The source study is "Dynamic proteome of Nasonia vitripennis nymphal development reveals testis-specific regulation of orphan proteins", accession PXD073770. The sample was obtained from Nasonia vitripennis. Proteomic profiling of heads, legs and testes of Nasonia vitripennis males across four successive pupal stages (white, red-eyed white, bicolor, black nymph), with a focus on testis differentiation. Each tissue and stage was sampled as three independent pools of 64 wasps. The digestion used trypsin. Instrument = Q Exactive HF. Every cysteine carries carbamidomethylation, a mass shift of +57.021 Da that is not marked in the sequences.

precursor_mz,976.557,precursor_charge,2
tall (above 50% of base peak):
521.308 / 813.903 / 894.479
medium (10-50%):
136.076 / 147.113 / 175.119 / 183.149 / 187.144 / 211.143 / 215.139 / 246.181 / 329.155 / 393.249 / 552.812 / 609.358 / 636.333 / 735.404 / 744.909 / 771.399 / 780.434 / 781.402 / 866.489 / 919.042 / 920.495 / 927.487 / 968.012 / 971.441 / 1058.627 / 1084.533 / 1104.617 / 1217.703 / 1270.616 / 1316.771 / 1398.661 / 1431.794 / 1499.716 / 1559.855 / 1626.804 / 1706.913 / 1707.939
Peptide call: DGRPLNQIPLIVDGAFVK (99%)
Modified residues: none
Elemental formula: C89H146N24O25
Theoretical neutral mass: 1951.0891 Da
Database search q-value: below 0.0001
Precursor neutral mass: 1951.099 Da
Stretches of unproven order: G2-R3, P4-Q7, P9-L10
Fragment ions:
mz,ion
147.11,y1
183.15,internal PL-CO
211.14,internal PL
246.18,y2
329.16,b3
393.25,y3
521.31,y5
552.81,b10++
609.36,b11++
636.33,y6
735.40,y7
744.91,b14++
780.43,b15++
781.40,b7
866.49,a8
894.48,b8
919.04,y17++
1058.63,y10
1104.62,b10
1217.70,b11
1316.77,b12
1431.79,b13
1559.86,b15
1706.91,b16